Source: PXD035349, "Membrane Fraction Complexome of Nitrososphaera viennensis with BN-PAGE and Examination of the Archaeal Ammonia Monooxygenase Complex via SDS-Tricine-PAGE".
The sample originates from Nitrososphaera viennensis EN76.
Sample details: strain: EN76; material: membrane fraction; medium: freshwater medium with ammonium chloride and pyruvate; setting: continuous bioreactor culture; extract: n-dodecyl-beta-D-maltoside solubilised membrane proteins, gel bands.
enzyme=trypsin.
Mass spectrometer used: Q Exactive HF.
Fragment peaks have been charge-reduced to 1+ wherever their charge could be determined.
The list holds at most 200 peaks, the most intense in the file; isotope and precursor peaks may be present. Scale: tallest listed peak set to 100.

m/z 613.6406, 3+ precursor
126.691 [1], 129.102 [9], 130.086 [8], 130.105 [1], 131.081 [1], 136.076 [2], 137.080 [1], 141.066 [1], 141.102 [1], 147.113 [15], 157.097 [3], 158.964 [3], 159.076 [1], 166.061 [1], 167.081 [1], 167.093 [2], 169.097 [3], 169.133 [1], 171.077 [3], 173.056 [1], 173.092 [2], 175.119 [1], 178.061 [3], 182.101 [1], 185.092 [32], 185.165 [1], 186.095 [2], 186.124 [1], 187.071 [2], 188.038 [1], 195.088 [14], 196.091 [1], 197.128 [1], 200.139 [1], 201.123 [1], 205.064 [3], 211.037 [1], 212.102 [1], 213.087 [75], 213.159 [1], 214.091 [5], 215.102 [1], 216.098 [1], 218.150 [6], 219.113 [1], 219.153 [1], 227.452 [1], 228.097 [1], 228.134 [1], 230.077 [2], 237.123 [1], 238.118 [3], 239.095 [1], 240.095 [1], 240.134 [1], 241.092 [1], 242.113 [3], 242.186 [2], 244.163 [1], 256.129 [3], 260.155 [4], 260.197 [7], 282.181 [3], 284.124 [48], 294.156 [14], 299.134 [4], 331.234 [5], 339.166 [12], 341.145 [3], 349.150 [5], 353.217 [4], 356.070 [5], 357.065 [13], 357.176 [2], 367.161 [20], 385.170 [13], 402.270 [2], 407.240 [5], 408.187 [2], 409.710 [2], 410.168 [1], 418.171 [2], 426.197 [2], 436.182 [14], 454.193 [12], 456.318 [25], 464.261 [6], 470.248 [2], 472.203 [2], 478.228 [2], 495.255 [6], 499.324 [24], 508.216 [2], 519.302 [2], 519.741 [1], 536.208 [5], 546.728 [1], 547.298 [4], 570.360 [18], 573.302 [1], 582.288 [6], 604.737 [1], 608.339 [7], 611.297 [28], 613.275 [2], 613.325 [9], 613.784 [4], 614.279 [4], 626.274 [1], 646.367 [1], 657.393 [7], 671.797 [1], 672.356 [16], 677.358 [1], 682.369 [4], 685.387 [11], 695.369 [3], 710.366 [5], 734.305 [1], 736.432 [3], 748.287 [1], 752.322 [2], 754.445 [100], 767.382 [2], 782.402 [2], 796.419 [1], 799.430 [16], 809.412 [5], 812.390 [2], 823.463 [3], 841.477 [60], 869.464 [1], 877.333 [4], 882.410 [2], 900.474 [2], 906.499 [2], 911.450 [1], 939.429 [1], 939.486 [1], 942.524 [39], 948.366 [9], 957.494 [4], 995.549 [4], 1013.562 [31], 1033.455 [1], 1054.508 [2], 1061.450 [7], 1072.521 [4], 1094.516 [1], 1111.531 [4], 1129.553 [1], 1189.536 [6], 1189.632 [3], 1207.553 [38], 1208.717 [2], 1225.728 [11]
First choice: GHVIGM[+15.9949]VGDGTNDAPALAK - firm
Modifications: oxidation on M6
Formula: C77H127N23O27S
Calculated monoisotopic mass: 1837.8992 Da
Error: +0.4 ppm
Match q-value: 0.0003
Taxon: Nitrososphaera viennensis
Peak labels: 284.124 is int DAP | 611.297 is b6 | 499.324 is y5 | 570.360 is y6 | 799.430 is y8 | 147.113 is y1 | 195.088 is b2 | 294.156 is b3 | 685.387 is y7 | 129.102 is y1-18 | 130.086 is y1-17 | 218.150 is y2 | 464.261 is b5 | 710.366 is b7 | 331.234 is y3 | 407.240 is b4 | 682.369 is a7 | 957.494 is y10 | 547.298 is b6-64 | 353.217 is int APAL | 1111.531 is y12-18 | 1072.521 is y11 | 282.181 is int PAL | 1054.508 is y11-18 | 167.093 is a2 | 767.382 is b8 | 402.270 is y4 | 230.077 is int GDG | 900.474 is y9 | 882.410 is b9 | 782.402 is y8-17 | 470.248 is y10-18^2+ | 1129.553 is y12 | 646.367 is b7-64 | 626.274 is b13-18^2+ | 240.134 is int APA | 196.091 is b2 13C | 200.139 is y2-18 | 201.123 is y2-17 | 939.429 is b10 | 939.486 is y10-18 | 219.153 is y2 13C | 130.105 is y1-18 13C